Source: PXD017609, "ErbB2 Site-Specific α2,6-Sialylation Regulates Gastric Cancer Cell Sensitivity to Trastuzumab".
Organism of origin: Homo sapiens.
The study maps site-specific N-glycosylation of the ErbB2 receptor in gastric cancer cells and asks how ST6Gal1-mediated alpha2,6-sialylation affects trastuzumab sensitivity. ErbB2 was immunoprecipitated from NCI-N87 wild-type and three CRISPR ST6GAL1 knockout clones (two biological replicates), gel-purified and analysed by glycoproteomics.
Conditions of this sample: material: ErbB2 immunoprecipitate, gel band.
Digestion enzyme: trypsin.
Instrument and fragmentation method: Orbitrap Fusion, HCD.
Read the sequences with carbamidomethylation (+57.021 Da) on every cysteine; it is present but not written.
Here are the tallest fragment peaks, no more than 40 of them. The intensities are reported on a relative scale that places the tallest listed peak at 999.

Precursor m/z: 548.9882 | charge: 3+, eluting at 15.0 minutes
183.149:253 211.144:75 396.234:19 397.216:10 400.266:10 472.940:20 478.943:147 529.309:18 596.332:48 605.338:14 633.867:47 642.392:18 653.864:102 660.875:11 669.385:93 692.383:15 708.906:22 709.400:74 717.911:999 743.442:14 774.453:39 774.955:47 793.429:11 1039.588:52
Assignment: PLPAARPAGATLERPK (confidence 99%)
Mods: none
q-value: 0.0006
Termini: one end was not made by the enzyme
Order not shown by the fragments: P1-L2, A5-R6, P7-A10, R14-K16
Peak identities: 183.15 = a_2 | 211.14 = b_2 | 396.23 = PAAR internal | 400.27 = y_3 | 478.94 = y_14^3+ | 529.31 = y_4 | 633.87 = y_12^2+ | 642.39 = y_5 | 660.88 = y_13-NH3^2+ | 669.39 = y_13^2+ | 708.91 = y_14-H2O^2+ | 709.40 = y_14-NH3^2+ | 717.91 = y_14^2+ | 743.44 = y_6 | 1039.59 = y_10